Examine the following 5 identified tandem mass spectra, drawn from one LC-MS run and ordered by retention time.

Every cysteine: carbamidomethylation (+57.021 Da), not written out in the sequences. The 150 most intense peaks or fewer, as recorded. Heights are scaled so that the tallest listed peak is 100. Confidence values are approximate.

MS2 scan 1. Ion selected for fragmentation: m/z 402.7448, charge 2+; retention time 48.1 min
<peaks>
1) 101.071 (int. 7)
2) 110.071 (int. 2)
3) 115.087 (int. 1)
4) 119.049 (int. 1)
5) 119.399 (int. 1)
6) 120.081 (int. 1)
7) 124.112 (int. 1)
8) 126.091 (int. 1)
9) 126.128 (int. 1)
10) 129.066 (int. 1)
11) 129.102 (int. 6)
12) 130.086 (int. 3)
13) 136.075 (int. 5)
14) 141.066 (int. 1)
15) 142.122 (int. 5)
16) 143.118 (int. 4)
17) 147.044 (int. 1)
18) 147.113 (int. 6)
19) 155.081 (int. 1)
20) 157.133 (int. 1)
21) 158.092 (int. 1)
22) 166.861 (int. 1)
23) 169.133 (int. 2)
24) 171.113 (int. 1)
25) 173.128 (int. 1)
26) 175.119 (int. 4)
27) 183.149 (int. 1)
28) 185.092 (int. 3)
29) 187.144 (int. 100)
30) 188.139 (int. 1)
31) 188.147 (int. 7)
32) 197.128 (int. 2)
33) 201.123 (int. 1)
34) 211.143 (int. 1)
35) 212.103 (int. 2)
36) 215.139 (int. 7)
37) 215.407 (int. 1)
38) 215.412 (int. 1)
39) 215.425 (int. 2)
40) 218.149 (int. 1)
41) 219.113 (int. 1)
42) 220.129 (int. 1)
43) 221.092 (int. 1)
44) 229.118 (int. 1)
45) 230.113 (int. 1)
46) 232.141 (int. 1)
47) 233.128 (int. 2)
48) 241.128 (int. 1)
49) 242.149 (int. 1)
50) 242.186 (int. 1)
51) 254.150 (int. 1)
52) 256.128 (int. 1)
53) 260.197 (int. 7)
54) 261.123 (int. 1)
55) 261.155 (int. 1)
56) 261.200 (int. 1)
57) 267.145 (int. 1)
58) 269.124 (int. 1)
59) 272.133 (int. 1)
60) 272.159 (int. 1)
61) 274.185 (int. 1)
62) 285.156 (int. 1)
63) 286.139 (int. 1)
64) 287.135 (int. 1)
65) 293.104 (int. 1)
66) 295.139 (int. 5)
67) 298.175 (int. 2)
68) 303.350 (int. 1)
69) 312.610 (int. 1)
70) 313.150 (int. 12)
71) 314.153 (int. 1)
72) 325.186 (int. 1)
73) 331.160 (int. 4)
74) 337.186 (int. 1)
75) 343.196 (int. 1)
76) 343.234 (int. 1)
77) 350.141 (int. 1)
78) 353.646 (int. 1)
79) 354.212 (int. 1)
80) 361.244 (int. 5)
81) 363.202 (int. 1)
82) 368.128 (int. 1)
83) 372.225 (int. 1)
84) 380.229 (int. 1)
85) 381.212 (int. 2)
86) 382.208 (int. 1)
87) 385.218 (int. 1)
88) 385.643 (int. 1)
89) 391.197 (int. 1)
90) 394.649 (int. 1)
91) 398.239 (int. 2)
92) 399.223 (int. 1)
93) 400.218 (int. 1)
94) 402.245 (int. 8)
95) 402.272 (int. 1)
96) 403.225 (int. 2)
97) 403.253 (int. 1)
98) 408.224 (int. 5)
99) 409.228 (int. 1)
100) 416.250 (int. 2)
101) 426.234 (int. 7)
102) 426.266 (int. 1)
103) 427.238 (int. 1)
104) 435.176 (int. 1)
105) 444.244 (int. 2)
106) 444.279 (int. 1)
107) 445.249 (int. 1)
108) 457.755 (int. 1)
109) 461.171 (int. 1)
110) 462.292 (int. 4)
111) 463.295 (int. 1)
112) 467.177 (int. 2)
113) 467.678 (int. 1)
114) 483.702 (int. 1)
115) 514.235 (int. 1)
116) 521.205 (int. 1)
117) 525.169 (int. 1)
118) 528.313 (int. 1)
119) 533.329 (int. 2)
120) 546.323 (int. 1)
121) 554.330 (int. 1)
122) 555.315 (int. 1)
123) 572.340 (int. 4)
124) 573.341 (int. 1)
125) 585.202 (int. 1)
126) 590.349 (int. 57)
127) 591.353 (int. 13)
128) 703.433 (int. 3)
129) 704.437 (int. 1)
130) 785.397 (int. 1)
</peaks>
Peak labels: 101.07 = int(GA-CO), 129.07 = int(GA), 129.10 = y1-H2O, 130.09 = y1-NH3, 143.12 = int(IG-CO), 147.11 = y1, 171.11 = int(IG), 187.14 = a2, 188.15 = a2 M+1, 197.13 = b2-H2O, 212.10 = int(GAT-H2O), 215.14 = b2, 230.11 = int(GAT), 242.15 = int(IGA), 242.19 = y2-H2O, 254.15 = b3-H2O, 260.20 = y2, 261.20 = y2 M+1, 272.16 = b3, 325.19 = b4-H2O, 331.16 = int(GATT), 343.20 = b4, 343.23 = y3-H2O, 361.24 = y3, 416.25 = a5, 426.23 = b5-H2O, 427.24 = b5-H2O M+1, 444.24 = b5, 444.28 = y4-H2O, 445.25 = b5 M+1, 462.29 = y4, 463.30 = y4 M+1, 533.33 = y5, 572.34 = y6-H2O, 573.34 = y6-H2O M+1, 590.35 = y6, 591.35 = y6 M+1, 703.43 = y7, 704.44 = y7 M+1
Best hit: TIGATTLK
Certainty: secure

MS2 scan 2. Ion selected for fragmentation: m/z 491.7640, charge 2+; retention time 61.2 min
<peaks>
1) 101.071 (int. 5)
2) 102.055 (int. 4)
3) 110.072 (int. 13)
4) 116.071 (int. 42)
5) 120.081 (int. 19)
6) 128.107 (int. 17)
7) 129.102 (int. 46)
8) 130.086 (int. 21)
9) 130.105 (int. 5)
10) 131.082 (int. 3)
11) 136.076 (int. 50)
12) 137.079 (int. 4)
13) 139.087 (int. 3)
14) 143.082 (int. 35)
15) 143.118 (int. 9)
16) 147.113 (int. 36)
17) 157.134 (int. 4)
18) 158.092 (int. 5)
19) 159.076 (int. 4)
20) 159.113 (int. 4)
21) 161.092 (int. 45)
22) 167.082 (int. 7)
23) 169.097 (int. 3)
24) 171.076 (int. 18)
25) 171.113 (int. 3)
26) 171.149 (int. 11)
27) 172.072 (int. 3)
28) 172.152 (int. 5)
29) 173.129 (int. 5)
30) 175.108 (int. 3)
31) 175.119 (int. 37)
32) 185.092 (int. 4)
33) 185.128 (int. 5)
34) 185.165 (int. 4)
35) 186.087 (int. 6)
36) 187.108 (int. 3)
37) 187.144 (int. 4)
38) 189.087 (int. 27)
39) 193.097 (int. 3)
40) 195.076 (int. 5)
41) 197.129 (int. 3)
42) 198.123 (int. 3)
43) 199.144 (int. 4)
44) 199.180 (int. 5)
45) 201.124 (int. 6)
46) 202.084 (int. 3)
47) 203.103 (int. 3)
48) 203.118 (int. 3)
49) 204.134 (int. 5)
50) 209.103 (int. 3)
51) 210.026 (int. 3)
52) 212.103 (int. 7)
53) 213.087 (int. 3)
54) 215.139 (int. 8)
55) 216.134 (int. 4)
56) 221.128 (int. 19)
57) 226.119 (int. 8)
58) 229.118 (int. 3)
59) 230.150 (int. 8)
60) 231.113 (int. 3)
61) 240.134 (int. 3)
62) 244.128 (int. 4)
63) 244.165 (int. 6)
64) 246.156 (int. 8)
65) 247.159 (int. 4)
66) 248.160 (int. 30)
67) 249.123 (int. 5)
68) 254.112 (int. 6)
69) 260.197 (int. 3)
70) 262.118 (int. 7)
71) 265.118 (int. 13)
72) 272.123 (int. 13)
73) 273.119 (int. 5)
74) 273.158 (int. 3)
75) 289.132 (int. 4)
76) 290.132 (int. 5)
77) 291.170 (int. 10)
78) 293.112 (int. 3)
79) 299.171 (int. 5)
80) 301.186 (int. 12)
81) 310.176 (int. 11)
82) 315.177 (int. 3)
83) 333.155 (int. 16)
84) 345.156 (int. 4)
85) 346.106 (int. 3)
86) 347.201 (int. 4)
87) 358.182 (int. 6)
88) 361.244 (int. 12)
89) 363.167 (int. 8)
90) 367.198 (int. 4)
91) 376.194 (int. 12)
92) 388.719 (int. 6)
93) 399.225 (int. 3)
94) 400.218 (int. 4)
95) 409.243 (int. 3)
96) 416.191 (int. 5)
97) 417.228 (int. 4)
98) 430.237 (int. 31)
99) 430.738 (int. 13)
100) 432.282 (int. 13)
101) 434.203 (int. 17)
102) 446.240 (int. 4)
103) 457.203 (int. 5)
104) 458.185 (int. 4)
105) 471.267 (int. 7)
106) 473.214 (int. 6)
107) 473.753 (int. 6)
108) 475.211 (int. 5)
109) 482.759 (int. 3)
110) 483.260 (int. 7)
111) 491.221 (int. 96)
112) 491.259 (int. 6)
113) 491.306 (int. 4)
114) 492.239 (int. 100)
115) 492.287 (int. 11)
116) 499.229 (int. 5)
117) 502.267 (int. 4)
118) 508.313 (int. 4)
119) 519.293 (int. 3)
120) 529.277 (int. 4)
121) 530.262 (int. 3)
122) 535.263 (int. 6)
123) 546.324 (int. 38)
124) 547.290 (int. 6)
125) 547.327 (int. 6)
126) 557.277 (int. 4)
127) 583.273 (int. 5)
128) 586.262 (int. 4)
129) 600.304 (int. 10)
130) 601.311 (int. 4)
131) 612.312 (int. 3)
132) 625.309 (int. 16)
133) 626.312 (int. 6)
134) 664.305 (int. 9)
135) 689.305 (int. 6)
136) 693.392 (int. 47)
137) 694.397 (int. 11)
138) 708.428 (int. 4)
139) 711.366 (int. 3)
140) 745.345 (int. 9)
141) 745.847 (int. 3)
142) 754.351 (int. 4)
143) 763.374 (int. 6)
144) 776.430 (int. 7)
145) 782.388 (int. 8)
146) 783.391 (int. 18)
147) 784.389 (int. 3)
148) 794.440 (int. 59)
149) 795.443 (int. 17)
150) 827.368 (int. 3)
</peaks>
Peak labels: 120.08 = imm. F, 129.10 = y1-H2O, 130.09 = y1-NH3, 130.11 = y1-H2O M+1, 147.11 = y1, 161.09 = a2, 171.08 = b2-H2O, 189.09 = b2, 230.15 = y2-H2O, 248.16 = y2, 272.12 = b3-H2O, 290.13 = b3, 299.17 = int(NAL), 333.16 = int(FNA), 345.16 = int(TFN-H2O), 347.20 = y6 2+, 361.24 = y3, 363.17 = int(TFN), 388.72 = y7-H2O 2+, 400.22 = int(NALT), 432.28 = y4, 434.20 = int(TFNA), 446.24 = int(FNAL), 482.76 = precursor-H2O 2+, 546.32 = y5, 547.33 = y5 M+1, 693.39 = y6, 694.40 = y6 M+1, 776.43 = y7-H2O, 794.44 = y7, 795.44 = y7 M+1
Best hit: STTFNALTK
Certainty: secure

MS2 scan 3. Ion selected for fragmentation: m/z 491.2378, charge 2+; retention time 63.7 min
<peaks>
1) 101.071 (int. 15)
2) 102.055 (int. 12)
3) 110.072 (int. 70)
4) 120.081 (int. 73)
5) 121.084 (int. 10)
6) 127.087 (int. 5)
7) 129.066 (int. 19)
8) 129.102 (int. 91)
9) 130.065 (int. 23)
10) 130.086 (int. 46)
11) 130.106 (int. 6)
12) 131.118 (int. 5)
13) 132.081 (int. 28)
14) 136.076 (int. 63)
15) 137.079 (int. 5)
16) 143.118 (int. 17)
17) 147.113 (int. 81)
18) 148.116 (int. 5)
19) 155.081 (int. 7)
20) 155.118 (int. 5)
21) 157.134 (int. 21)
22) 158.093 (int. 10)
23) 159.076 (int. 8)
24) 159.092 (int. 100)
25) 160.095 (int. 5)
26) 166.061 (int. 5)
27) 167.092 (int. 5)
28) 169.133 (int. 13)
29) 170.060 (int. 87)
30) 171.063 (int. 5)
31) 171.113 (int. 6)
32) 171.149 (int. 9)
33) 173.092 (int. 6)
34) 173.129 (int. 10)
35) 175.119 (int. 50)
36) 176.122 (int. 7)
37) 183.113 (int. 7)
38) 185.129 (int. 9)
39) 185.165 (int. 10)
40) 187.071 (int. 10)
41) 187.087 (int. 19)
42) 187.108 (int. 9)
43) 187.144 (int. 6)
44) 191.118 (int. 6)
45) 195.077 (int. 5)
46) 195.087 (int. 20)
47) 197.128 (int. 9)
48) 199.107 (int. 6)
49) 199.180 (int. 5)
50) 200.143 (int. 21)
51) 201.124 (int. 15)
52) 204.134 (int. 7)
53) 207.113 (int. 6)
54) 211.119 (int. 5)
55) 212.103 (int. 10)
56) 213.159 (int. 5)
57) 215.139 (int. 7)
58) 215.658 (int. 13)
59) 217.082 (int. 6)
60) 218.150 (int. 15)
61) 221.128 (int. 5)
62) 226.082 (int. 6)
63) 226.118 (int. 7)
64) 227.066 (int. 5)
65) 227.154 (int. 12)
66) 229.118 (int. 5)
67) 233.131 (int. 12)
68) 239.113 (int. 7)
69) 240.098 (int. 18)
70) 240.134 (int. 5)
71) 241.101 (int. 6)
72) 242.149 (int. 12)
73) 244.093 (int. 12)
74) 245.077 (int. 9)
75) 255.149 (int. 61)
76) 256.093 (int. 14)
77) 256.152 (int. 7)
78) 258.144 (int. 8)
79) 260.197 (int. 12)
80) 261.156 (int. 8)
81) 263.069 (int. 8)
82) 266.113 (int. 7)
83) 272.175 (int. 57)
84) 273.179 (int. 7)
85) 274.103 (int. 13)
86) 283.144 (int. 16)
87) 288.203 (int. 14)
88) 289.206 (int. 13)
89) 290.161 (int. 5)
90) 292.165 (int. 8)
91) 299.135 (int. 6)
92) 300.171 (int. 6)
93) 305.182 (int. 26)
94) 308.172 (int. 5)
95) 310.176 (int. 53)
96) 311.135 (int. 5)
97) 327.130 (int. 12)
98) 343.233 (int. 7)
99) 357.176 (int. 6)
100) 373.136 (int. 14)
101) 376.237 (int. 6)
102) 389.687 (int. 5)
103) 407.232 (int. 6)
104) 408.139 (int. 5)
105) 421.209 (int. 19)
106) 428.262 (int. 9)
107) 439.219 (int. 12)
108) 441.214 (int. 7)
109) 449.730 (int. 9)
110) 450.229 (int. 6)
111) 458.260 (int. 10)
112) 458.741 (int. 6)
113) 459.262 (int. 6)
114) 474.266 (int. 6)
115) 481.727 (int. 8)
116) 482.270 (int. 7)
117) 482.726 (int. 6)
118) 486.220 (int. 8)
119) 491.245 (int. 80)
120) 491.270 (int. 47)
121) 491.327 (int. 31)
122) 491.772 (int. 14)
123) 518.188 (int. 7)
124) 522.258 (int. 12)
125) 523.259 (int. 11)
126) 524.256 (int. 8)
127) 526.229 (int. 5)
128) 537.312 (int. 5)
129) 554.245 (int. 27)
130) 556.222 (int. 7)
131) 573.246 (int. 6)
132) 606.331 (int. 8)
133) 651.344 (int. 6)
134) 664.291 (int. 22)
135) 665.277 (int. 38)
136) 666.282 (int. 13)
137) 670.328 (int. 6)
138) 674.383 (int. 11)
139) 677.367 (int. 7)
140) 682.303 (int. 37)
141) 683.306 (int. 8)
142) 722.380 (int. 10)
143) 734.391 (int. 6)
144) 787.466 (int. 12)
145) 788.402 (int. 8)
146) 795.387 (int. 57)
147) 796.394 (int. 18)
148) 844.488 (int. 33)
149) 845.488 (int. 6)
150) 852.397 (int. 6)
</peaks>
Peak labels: 101.07 = imm. Q, 102.06 = imm. E, 129.10 = y1-H2O, 130.09 = y1-NH3, 130.11 = y1-H2O M+1, 136.08 = imm. Y, 137.08 = imm. Y M+1, 147.11 = y1, 148.12 = y1 M+1, 159.09 = imm. W, 160.10 = imm. W M+1, 272.18 = a2, 273.18 = a2 M+1, 292.17 = y2-H2O, 300.17 = b2, 310.18 = y2, 357.18 = int(LQD), 373.14 = int(QDE), 389.69 = y6-NH3 2+, 408.14 = int(DEY), 421.21 = y3-H2O, 439.22 = y3, 486.22 = int(LQDE), 526.23 = b4-NH3, 554.25 = y4, 664.29 = y5-H2O, 665.28 = y5-NH3, 666.28 = y5-NH3 M+1, 682.30 = y5, 683.31 = y5 M+1, 795.39 = y6, 796.39 = y6 M+1
Best hit: WLQDEYK
Certainty: secure

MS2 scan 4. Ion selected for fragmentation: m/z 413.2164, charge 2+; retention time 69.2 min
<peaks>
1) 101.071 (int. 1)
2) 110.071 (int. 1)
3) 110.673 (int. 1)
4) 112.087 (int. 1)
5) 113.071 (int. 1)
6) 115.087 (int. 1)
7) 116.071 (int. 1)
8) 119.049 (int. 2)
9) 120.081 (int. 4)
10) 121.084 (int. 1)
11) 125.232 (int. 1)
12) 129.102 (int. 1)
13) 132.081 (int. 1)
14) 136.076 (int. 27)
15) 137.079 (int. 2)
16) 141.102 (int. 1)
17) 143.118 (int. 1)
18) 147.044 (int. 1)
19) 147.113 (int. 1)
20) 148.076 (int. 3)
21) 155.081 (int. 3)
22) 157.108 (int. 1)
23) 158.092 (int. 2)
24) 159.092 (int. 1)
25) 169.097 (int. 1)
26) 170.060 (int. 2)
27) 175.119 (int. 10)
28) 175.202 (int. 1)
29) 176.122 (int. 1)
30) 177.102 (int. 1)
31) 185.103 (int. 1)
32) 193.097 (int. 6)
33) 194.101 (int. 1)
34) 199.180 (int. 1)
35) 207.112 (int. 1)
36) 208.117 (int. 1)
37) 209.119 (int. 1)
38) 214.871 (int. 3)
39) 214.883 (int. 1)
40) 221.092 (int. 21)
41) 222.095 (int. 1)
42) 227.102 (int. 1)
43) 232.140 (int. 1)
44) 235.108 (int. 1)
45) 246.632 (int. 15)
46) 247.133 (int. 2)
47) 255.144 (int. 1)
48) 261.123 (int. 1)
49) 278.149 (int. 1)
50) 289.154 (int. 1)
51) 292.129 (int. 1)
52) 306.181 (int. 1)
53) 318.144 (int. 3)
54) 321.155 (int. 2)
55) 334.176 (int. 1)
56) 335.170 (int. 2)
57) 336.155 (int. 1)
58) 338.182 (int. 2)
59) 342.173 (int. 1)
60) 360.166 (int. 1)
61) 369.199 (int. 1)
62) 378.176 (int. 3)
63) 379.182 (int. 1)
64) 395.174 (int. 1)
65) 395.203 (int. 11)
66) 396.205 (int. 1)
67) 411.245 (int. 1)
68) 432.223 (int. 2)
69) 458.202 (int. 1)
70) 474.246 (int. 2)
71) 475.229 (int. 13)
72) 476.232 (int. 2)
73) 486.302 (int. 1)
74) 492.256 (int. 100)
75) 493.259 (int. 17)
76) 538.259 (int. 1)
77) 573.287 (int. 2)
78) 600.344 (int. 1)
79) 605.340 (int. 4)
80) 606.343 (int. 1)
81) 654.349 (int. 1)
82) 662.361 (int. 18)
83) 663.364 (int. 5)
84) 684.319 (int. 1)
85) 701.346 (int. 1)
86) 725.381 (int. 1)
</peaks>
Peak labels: 112.09 = imm. R-NH3, 136.08 = imm. Y, 137.08 = imm. Y M+1, 155.08 = int(PG), 157.11 = y1-H2O, 158.09 = y1-NH3, 175.12 = y1, 176.12 = y1 M+1, 193.10 = a2, 194.10 = a2 M+1, 221.09 = b2, 222.10 = b2 M+1, 246.63 = y4 2+, 247.13 = y4 2+ M+1, 306.18 = a3, 318.14 = int(PGY), 321.16 = y2-NH3, 334.18 = b3, 338.18 = y2, 378.18 = y3-NH3, 379.18 = y3-NH3 M+1, 395.20 = y3, 396.21 = y3 M+1, 474.25 = y4-H2O, 475.23 = y4-NH3, 476.23 = y4-NH3 M+1, 492.26 = y4, 493.26 = y4 M+1, 605.34 = y5, 606.34 = y5 M+1, 662.36 = y6, 663.36 = y6 M+1
Best hit: YGIPGYR
Certainty: probable

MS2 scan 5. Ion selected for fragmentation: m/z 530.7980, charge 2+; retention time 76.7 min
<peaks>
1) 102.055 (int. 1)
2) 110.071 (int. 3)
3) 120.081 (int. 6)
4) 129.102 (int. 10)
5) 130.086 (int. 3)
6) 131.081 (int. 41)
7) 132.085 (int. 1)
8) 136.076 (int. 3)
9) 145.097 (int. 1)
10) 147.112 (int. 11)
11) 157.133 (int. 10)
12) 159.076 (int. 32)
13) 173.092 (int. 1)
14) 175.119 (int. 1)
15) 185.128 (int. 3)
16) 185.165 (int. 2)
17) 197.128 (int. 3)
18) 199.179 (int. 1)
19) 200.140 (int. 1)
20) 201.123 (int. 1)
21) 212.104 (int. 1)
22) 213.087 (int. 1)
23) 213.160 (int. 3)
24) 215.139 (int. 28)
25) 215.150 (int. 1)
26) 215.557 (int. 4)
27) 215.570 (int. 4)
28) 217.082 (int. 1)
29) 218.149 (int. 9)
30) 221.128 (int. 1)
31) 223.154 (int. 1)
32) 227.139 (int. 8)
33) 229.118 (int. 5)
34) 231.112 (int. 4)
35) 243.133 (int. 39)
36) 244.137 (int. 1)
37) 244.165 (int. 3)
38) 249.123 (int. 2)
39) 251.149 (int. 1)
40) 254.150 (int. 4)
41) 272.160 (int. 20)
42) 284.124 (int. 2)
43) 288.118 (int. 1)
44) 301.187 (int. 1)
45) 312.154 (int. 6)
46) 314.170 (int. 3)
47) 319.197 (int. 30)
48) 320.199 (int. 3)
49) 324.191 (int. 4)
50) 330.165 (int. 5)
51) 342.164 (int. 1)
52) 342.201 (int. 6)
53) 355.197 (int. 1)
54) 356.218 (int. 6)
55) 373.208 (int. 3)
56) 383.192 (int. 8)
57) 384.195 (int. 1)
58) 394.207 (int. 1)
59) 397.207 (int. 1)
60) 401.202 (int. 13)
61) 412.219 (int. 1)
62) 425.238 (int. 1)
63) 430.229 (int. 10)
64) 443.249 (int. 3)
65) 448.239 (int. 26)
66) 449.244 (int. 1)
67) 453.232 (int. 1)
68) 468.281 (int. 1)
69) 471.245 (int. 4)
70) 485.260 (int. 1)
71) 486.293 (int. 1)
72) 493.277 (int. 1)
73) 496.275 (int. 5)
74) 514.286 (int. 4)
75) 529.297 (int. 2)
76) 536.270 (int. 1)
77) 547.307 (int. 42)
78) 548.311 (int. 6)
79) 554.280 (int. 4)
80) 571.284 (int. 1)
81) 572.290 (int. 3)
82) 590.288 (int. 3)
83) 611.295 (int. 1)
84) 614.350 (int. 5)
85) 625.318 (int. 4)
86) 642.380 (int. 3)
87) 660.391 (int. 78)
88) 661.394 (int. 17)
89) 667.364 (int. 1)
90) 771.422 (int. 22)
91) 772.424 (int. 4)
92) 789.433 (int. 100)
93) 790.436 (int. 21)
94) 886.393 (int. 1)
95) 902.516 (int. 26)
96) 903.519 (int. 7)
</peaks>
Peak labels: 102.06 = imm. E, 129.10 = y1-H2O, 130.09 = y1-NH3, 131.08 = a2, 132.09 = a2 M+1, 145.10 = int(TA-CO), 147.11 = y1, 157.13 = int(AL-CO), 159.08 = b2, 173.09 = int(TA), 185.13 = int(AL), 185.17 = int(IV-CO), 200.14 = y2-H2O, 201.12 = y2-NH3, 213.16 = int(IV), 215.14 = int(LE-CO), 218.15 = y2, 229.12 = int(VE), 243.13 = int(LE), 244.14 = int(LE) M+1, 244.17 = a3, 254.15 = b3-H2O, 272.16 = b3, 301.19 = y3-H2O, 312.15 = int(VET-H2O), 314.17 = int(ALE), 319.20 = y3, 320.20 = y3 M+1, 324.19 = int(EIV-H2O), 330.17 = int(VET), 342.20 = int(EIV), 356.22 = int(LEI), 373.21 = a4, 383.19 = b4-H2O, 384.20 = b4-H2O M+1, 401.20 = b4, 430.23 = y4-H2O, 443.25 = y8-NH3 2+, 448.24 = y4, 449.24 = y4 M+1, 471.25 = int(EIVE), 486.29 = a5, 496.28 = b5-H2O, 514.29 = b5, 547.31 = y5, 548.31 = y5 M+1, 642.38 = y6-H2O, 660.39 = y6, 661.39 = y6 M+1, 771.42 = y7-H2O, 772.42 = y7-H2O M+1, 789.43 = y7, 790.44 = y7 M+1, 902.52 = y8, 903.52 = y8 M+1
Best hit: SALEIVETAK
Certainty: secure

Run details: The sample: organism: microbial mat metagenome (Epsilon- and Gammaproteobacteria); material: filamentous microbial biofilm; setting: shallow-water marine gas vent, about 3 m depth; extract: total protein, Laemmli buffer and urea, in-gel trypsin digest; method: label-free nanoLC-MS/MS, C18, Q Exactive HF, data-dependent acquisition. Digest: trypsin.